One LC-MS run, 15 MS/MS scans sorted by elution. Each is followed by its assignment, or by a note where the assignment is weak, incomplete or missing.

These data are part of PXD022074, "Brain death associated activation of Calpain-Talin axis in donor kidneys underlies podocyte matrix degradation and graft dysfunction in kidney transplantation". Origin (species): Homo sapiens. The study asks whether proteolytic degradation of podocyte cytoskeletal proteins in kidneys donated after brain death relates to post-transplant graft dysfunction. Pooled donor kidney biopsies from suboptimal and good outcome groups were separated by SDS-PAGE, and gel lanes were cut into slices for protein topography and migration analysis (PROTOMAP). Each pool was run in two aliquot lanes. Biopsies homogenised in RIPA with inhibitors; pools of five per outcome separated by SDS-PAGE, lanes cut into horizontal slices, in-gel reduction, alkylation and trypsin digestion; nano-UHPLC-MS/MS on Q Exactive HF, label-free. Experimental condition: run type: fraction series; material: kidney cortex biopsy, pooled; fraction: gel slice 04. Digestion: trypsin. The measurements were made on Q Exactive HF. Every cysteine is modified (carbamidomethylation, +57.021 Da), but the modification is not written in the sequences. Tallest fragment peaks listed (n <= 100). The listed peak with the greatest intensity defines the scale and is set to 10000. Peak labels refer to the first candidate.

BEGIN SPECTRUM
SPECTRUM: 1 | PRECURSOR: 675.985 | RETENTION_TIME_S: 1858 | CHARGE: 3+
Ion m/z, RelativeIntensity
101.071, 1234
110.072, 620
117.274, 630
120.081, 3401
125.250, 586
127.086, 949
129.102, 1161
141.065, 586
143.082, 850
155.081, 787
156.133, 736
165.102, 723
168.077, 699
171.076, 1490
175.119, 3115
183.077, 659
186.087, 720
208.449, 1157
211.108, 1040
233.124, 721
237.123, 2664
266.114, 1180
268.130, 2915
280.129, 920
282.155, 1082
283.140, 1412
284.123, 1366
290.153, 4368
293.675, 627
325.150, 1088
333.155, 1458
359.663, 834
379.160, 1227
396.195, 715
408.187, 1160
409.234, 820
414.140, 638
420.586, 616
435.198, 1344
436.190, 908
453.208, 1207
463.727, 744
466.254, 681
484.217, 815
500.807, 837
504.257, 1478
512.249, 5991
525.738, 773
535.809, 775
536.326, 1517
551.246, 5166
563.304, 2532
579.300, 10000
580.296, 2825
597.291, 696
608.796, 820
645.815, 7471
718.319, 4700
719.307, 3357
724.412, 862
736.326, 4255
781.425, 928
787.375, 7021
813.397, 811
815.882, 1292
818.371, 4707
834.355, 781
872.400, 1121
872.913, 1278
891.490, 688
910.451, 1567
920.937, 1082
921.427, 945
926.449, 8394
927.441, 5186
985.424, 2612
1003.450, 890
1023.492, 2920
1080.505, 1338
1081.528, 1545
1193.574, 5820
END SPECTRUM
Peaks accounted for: 175.119 = y(1); 409.234 = y(3); 466.254 = y(4); 579.300 = y(5); 290.153 = y(5)++; 813.397 = y(7); 926.449 = y(8); 463.727 = y(8)++; 1023.492 = y(9); 512.249 = y(9)++; 1080.505 = y(10); 1193.574 = y(11); 597.291 = y(11)++; 645.815 = y(12)++; 787.375 = y(15)++; 815.882 = y(16)++; 872.400 = y(17)++; 920.937 = y(18)++; 186.087 = b(2); 283.140 = b(3); 396.195 = b(4); 453.208 = b(5); 736.326 = b(8); 1003.450 = b(11); 168.077 = b(2)-H2O; 266.114 = b(3)-NH3; 379.160 = b(4)-NH3; 435.198 = b(5)-H2O; 436.190 = b(5)-NH3; 718.319 = b(8)-H2O; 719.307 = b(8)-NH3; 985.424 = b(11)-H2O; 101.071 = a(1); 127.086 = internal GP-CO; 143.082 = internal P[Oxidation]G-CO; 155.081 = internal GP; 171.076 = internal P[Oxidation]G; 211.108 = internal PP[Oxidation]; 268.130 = internal GPP[Oxidation]; 284.123 = internal P[Oxidation]GP[Oxidation]; 325.150 = internal GPP[Oxidation]G; 551.246 = internal PP[Oxidation]GP[Oxidation]P[Oxidation]G; 110.072 = imm H; 120.081 = imm F
Assignment: QGPP[Oxidation]GP[Oxidation]P[Oxidation]GPP[Oxidation]GPP[Oxidation]SFP[Oxidation]GPHR, probability 70%; or QGPP[Oxidation]GP[Oxidation]P[Oxidation]GPP[Oxidation]GP[Oxidation]PSFP[Oxidation]GPHR, probability 5%
Observed mass: 2024.933 Da

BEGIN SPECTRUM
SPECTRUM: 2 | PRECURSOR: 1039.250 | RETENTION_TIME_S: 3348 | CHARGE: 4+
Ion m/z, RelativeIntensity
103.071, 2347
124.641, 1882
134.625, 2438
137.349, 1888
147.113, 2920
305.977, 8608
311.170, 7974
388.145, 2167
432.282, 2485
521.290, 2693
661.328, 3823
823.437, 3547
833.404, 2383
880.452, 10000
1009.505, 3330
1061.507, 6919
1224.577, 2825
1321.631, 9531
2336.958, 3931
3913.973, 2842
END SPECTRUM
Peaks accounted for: 147.113 = y(1); 432.282 = y(4); 823.437 = y(7); 880.452 = y(8); 1009.505 = y(9); 1224.577 = y(11); 1321.631 = y(12); 661.328 = y(12)++; 833.404 = b(8); 1061.507 = b(10); 311.170 = internal PVN
Assignment: GDFNKTGLVEPVNVVDN[Deamidated]GDGTHTVTYTPSQEGPYMVSVK with an M+1 precursor, probability 40%; or GDFNKTGLVEPVNVVDNGDGTHTVTYTPSQEGPYMVSVK with an M+2 precursor, probability 10%; or GDFNKTGLVEPVN[Deamidated]VVDNGDGTHTVTYTPSQEGPYMVSVK with an M+1 precursor, probability 10%
Observed mass: 4152.971 Da (M+1 peak)

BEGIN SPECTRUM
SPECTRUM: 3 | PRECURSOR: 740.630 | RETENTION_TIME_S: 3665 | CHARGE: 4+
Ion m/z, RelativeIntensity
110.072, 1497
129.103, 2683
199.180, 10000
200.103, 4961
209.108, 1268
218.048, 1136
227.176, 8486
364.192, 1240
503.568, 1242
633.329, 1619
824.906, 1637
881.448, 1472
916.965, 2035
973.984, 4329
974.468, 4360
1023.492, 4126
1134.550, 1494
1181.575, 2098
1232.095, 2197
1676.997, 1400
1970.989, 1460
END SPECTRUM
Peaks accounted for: 633.329 = y(5); 1134.550 = y(10); 824.906 = y(15)++; 881.448 = y(16)++; 916.965 = y(17)++; 974.468 = y(18)++; 1181.575 = y(22)++; 1232.095 = y(23)++; 227.176 = b(2); 129.103 = y(1)-H2O; 199.180 = a(2); 200.103 = internal AQ
Assignment: ILAQATSDLVN[Deamidated]AIKADAEGESDLENSRK, probability 80%
Observed mass: 2958.491 Da

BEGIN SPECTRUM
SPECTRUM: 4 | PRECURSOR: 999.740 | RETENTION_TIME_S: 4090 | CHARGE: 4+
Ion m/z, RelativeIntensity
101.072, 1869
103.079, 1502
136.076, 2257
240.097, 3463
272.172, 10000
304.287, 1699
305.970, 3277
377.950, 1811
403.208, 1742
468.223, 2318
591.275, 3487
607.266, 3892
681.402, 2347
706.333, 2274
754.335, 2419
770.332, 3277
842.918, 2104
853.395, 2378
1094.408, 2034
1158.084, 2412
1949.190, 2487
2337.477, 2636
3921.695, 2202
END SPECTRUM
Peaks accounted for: 272.172 = y(2); 403.208 = y(3); 591.275 = y(5); 754.335 = y(6); 853.395 = y(7); 101.072 = imm Q; 136.076 = imm Y
Assignment: LKDINKVAEDLESEGLM[Oxidation]AEEVQAVQQQEVYGMMPR with an M+2 precursor, probability 45%; or LKDIN[Deamidated]KVAEDLESEGLM[Oxidation]AEEVQAVQQQEVYGMMPR with an M+1 precursor, probability 5%
Observed mass: 3994.931 Da (M+2 peak)

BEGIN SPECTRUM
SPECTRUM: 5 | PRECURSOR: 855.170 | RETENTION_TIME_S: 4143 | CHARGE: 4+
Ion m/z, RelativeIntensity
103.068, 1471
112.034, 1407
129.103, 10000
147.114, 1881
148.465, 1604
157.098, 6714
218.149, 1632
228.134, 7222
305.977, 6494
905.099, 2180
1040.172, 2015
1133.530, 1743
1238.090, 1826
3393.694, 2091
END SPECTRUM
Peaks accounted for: 147.114 = y(1); 218.149 = y(2); 1133.530 = y(21)++; 905.099 = y(26)+++; 157.098 = b(2); 228.134 = b(3); 129.103 = a(2)
Assignment: GVAASTTDPAAAHAMLDSARDVMEGSAMLIQEAK with an M+2 precursor, probability 60%
Observed mass: 3416.651 Da (M+2 peak)

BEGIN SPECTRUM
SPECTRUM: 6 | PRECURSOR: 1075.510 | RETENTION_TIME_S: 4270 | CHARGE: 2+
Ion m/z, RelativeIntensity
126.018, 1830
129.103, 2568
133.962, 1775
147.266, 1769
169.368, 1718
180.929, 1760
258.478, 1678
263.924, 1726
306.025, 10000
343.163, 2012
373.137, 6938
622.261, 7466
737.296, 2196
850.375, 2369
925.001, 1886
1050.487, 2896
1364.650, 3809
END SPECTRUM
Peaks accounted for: 622.261 = y(5); 737.296 = y(6); 850.375 = y(7); 1050.487 = y(9); 1364.650 = y(11); 373.137 = b(3); 343.163 = internal NEV
Assignment: ENEVLEAWKSLLDACESR with an M+1 precursor, probability 85%
Modified residues: only the fixed ones
Chemical formula: C91H145N25O33S
Matched intensity: 51%
Protein: Spectrin beta chain, non-erythrocytic 1 (SPTBN1, Q01082)
Organism: Homo sapiens
Observed mass: 2149.005 Da (M+1 peak)

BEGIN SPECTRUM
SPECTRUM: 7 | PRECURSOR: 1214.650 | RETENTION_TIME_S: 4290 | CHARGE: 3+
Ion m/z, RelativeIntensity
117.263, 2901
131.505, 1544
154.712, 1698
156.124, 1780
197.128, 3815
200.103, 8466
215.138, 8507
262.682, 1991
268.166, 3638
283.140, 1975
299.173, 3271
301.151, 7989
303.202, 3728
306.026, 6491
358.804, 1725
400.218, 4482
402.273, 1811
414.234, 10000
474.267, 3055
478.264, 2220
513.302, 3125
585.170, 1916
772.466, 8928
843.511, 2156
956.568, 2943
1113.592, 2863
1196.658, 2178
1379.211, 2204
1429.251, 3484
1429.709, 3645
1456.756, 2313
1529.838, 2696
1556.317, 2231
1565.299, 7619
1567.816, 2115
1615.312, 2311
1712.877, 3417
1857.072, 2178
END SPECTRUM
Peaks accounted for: 474.267 = y(4); 772.466 = y(7); 843.511 = y(8); 1456.756 = y(13); 1712.877 = y(15); 1113.592 = y(20)++; 1379.211 = y(25)++; 1565.299 = y(29)++; 215.138 = b(2); 414.234 = b(4); 513.302 = b(5); 1529.838 = b(15); 1567.816 = y(14)-NH3; 1556.317 = y(29)-H2O++; 197.128 = b(2)-H2O; 268.166 = b(3)-H2O; 1196.658 = b(12)-H2O; 200.103 = internal AQ; 283.140 = internal TAQ-H2O; 299.173 = internal AQV; 301.151 = internal TAQ; 400.218 = internal TAQV
Assignment: LTAQVASLTSELTTLN[Deamidated]ATIQQQDQELAGLKQQAK, probability 65%
Observed mass: 3640.928 Da

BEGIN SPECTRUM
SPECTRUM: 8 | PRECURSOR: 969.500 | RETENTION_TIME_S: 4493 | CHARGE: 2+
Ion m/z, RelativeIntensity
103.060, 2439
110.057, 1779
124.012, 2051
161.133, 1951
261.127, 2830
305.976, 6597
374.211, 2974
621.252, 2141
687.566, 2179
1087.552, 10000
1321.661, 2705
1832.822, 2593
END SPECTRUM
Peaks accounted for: 1087.552 = y(10); 1321.661 = y(12); 261.127 = b(2); 374.211 = b(3)
Assignment: M[Oxidation]LLELSFPEVMGLATNR with an M+1 precursor, probability 90%
Modified residues: oxidation on M1
Chemical formula: C85H141N21O26S2
Matched intensity: 46%
Protein: Unconventional myosin-VIIb (MYO7B, Q6PIF6)
Organism: Homo sapiens
Observed mass: 1936.985 Da (M+1 peak)

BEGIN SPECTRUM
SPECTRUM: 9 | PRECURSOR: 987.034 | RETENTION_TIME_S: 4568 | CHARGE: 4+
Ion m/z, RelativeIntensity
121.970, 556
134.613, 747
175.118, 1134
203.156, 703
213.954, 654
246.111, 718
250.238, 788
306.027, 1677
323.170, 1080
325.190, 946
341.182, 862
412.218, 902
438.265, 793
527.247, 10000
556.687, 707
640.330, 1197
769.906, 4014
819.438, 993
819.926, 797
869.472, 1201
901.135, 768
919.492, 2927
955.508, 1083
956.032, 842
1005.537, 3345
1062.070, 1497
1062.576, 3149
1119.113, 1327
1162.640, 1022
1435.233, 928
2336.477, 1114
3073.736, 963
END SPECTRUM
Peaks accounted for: 175.118 = y(1); 769.906 = y(13)++; 819.438 = y(14)++; 919.492 = y(16)++; 1005.537 = y(18)++; 1062.070 = y(19)++; 341.182 = b(4); 412.218 = b(5); 527.247 = b(6); 640.330 = b(7); 323.170 = b(4)-H2O; 1062.576 = y(19)++ iso1
Assignment: [Delta:H(2)C(2)]-VGSAADIPINISETDLSLLTATVVPPSGREEPCLLKR, probability 40%
Observed mass: 3944.107 Da

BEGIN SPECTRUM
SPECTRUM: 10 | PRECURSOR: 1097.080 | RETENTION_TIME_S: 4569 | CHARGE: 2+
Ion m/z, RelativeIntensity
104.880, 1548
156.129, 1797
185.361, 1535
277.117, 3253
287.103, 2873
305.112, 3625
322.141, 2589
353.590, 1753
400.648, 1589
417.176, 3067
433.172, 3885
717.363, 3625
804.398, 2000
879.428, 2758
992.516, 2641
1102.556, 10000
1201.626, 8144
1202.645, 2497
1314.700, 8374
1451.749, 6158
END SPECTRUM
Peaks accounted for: 717.363 = y(7); 804.398 = y(8); 1102.556 = y(11); 1201.626 = y(12); 1314.700 = y(13); 1451.749 = y(14); 305.112 = b(2); 433.172 = b(3); 879.428 = b(7); 992.516 = b(8); 287.103 = b(2)-H2O; 277.117 = a(2)
Assignment: [Acetyl]-DFQPVLHLVALNSPLSGGMR, probability 35%
Observed mass: 2192.145 Da

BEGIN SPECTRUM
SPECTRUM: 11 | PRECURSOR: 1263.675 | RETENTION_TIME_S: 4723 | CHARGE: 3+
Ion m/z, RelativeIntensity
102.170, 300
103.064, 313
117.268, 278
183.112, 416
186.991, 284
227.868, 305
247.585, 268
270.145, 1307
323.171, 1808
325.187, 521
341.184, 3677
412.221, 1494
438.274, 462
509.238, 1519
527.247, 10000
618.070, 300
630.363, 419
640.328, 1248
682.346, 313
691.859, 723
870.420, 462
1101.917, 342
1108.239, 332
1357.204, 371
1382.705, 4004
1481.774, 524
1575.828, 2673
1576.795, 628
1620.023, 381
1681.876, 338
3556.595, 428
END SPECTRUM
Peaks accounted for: 630.363 = y(5); 1382.705 = y(12); 691.859 = y(12)++; 1481.774 = y(13); 1681.876 = y(15); 183.112 = b(2); 270.145 = b(3); 341.184 = b(4); 412.221 = b(5); 527.247 = b(6); 640.328 = b(7); 323.171 = b(4)-H2O; 509.238 = b(6)-H2O; 325.187 = internal PIN
Assignment: [Delta:H(2)C(2)]-VGSAADIPINISETDLSLLTATVVPPSGREEPCLLK, probability 40%
Observed mass: 3788.003 Da

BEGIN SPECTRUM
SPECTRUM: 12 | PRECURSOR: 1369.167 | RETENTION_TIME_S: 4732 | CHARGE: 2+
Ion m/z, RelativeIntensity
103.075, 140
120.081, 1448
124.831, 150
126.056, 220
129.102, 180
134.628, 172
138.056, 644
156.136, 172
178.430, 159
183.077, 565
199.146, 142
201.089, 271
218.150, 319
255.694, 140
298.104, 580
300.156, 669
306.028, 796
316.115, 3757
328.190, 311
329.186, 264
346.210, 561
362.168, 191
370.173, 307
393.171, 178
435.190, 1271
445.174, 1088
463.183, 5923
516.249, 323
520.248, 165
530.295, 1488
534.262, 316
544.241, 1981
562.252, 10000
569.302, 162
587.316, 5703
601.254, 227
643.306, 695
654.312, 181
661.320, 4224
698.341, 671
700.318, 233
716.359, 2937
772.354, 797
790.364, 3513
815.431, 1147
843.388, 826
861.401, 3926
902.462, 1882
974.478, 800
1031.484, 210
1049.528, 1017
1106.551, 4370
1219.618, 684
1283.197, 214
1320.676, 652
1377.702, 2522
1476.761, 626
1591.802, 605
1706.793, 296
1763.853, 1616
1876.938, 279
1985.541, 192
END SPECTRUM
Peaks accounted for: 218.150 = y(2); 346.210 = y(3); 530.295 = y(5); 587.316 = y(6); 716.359 = y(7); 815.431 = y(8); 902.462 = y(9); 1049.528 = y(10); 1106.551 = y(11); 1320.676 = y(13); 1377.702 = y(14); 1476.761 = y(15); 1591.802 = y(16); 1763.853 = y(18); 1876.938 = y(19); 201.089 = b(2); 316.115 = b(3); 463.183 = b(4); 562.252 = b(5); 661.320 = b(6); 790.364 = b(7); 861.401 = b(8); 974.478 = b(9); 129.102 = y(1)-H2O; 329.186 = y(3)-NH3; 569.302 = y(6)-H2O; 183.077 = b(2)-H2O; 298.104 = b(3)-H2O; 445.174 = b(4)-H2O; 544.241 = b(5)-H2O; 643.306 = b(6)-H2O; 772.354 = b(7)-H2O; 843.388 = b(8)-H2O; 435.190 = a(4); 199.146 = internal VV; 300.156 = internal VEA; 328.190 = internal VVE; 370.173 = internal GPSQ; 120.081 = imm F
Assignment: [Acetyl]-SADFVVEAIGDDVGTLGFSVEGPSQAK, probability 90%
Modified residues: acetylation on the N-terminus
Chemical formula: C120H185N29O44
Matched intensity: 91%
Protein: Filamin-A (FLNA, P21333)
Organism: Homo sapiens
Observed mass: 2736.319 Da

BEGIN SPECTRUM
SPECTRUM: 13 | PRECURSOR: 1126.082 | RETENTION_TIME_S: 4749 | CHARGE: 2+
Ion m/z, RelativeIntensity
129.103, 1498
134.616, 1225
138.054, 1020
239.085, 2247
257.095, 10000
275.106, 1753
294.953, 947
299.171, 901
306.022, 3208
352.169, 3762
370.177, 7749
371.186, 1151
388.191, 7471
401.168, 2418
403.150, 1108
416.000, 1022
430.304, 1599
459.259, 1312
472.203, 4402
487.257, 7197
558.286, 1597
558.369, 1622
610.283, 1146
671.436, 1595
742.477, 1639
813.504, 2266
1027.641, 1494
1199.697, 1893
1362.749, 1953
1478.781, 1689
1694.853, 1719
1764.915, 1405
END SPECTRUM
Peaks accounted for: 430.304 = y(4); 558.369 = y(5); 671.436 = y(6); 742.477 = y(7); 813.504 = y(8); 1027.641 = y(10); 1199.697 = y(12); 1362.749 = y(13); 1764.915 = y(17); 275.106 = b(2); 388.191 = b(3); 487.257 = b(4); 558.286 = b(5); 129.103 = y(1)-H2O; 257.095 = b(2)-H2O; 370.177 = b(3)-H2O; 459.259 = a(4); 299.171 = internal IQG
Assignment: [Delta:H(2)C(2)]-M[Oxidation]TLVASEDYGDTLAAIQGLLK, probability 90%
Modified residues: an acetaldehyde adduct on the N-terminus and oxidation on M1
Matched intensity: 67%
Protein: Spectrin alpha chain, non-erythrocytic 1 (SPTAN1, Q13813)
Organism: Homo sapiens
Observed mass: 2250.149 Da

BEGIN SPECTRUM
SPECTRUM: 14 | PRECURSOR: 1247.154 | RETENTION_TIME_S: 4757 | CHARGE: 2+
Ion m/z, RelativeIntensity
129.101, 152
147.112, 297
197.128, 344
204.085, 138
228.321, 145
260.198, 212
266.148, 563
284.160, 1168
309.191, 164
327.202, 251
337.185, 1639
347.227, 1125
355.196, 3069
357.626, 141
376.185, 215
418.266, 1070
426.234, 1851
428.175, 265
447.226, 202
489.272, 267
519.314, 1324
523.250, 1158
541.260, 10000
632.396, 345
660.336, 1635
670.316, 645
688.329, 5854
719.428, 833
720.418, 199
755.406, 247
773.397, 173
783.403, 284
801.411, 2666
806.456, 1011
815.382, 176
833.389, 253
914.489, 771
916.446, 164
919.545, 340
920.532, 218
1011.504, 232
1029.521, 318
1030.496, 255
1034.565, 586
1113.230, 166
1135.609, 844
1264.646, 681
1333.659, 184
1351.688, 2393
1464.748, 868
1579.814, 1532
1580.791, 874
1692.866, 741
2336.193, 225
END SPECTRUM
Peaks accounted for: 147.112 = y(1); 260.198 = y(2); 347.227 = y(3); 418.266 = y(4); 519.314 = y(5); 632.396 = y(6); 719.428 = y(7); 806.456 = y(8); 919.545 = y(9); 1034.565 = y(10); 1135.609 = y(11); 1264.646 = y(12); 1351.688 = y(13); 1579.814 = y(15); 1692.866 = y(16); 197.128 = b(2); 284.160 = b(3); 355.196 = b(4); 426.234 = b(5); 541.260 = b(6); 688.329 = b(7); 801.411 = b(8); 914.489 = b(9); 1029.521 = b(10); 129.101 = y(1)-H2O; 2336.193 = y(23)-H2O; 266.148 = b(3)-H2O; 337.185 = b(4)-H2O; 523.250 = b(6)-H2O; 670.316 = b(7)-H2O; 783.403 = b(8)-H2O; 1011.504 = b(10)-H2O; 327.202 = a(4); 660.336 = a(7); 376.185 = internal DFL; 447.226 = internal ADFL; 489.272 = internal DFLL
Assignment: [Delta:H(2)C(2)]-LGSAADFLLDISETDLSSLTASIK, probability 90%
Modified residues: an acetaldehyde adduct on the N-terminus
Matched intensity: 91%
Protein: Filamin-B (FLNB, O75369)
Organism: Homo sapiens
Observed mass: 2492.293 Da

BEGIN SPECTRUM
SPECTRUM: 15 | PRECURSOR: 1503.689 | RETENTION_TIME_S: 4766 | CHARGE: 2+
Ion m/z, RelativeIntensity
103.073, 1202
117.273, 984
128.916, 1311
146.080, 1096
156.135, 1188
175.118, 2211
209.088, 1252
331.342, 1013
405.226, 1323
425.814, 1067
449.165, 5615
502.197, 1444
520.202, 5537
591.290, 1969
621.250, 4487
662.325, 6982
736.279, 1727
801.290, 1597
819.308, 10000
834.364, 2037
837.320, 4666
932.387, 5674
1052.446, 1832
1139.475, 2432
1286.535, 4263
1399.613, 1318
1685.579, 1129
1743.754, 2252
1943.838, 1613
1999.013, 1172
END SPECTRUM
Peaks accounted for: 175.118 = y(1); 405.226 = y(3); 591.290 = y(5); 662.325 = y(6); 1052.446 = y(10); 1139.475 = y(11); 1286.535 = y(12); 1399.613 = y(13); 1743.754 = y(16); 449.165 = b(3); 520.202 = b(4); 621.250 = b(5); 736.279 = b(6); 837.320 = b(7); 502.197 = b(4)-H2O; 819.308 = b(7)-H2O; 932.387 = b(8)-H2O
Assignment: [Acetyl]-YDQATDTILTVTENIFSSMGDAGEMVR, probability 90%
Modified residues: acetylation on the N-terminus
Chemical formula: C127H200N32O48S2
Matched intensity: 79%
Protein: Talin-1 (TLN1, Q9Y490)
Organism: Homo sapiens
Observed mass: 3005.363 Da